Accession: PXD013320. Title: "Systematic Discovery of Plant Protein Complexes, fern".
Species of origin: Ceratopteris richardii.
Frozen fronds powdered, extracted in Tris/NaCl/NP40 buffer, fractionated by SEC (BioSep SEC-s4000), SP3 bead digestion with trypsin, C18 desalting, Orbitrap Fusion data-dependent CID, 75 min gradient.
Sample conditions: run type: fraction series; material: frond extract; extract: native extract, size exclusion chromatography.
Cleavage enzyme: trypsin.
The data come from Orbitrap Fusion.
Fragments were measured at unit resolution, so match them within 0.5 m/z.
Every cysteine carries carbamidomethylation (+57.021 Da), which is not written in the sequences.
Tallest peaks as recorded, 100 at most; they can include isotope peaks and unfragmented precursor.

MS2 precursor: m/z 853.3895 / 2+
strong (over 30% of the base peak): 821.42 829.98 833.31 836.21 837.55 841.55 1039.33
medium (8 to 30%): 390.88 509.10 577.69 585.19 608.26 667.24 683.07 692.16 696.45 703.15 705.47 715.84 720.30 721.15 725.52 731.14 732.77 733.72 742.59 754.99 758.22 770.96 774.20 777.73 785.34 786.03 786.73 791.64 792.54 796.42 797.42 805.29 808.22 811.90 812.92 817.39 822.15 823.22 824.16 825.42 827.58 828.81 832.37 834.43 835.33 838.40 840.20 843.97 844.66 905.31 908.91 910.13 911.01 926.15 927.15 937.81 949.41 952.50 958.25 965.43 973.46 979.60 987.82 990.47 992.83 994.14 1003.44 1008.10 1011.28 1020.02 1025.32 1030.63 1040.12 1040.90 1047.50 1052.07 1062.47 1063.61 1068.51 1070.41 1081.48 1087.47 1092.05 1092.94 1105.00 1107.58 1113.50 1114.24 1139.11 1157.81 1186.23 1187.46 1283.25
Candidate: AGM[Oxidation]FGNM[Oxidation]QGLYETVR (confidence 0.90)
Modifications: oxidation on M3 and oxidation on M7
Calculated mass: 1704.7600 Da
Intensity explained: 12%
Backbone bonds with an ion: 4 of 14
Protein: Nucleoid-associated protein (KP509_35G009300, A0A8T2QEH2)
Taxon: Ceratopteris richardii
Precursor neutral mass: 1704.764 Da
Residues whose order the peaks leave open: A1-M7, Y11-R15
Matched peaks: y5 at 667.24; y7 at 837.55; y8 at 965.43; b9 at 926.15; b10 at 1039.33; y7 isotope at 838.40